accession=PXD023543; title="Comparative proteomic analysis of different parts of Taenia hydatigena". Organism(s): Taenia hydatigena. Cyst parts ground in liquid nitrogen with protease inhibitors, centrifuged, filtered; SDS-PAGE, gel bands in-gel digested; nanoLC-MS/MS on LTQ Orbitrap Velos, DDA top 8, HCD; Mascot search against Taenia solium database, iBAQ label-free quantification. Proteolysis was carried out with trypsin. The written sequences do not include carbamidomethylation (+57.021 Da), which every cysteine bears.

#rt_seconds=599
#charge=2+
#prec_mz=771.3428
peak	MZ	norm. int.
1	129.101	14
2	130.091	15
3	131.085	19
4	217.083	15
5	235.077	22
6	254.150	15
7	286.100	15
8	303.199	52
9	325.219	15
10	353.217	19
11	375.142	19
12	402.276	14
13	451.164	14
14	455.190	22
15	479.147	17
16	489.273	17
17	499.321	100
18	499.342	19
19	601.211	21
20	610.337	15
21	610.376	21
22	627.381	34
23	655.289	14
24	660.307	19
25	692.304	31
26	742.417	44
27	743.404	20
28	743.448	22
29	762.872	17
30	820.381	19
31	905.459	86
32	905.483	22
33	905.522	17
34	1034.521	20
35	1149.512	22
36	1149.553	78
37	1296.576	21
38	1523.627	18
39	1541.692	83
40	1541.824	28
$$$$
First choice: SASM[Oxidation]DEYDQPVGVK (high)
Formula: C64H100N16O26S
Calculated mass: 1540.6715 Da
Share of listed intensity explained: 53%
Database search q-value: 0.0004
Peak labels:
129.101,y1-H2O
254.150,internal PVG
303.199,y3
353.217,internal PVGV
402.276,y4
479.147,internal SM[Oxidation]DE
499.321,y5
627.381,y6
660.307,y12-CH4SO^2+
692.304,y12^2+
742.417,y7
905.483,y8
1034.521,y9
1149.553,y10
1296.576,y11
1541.692,parent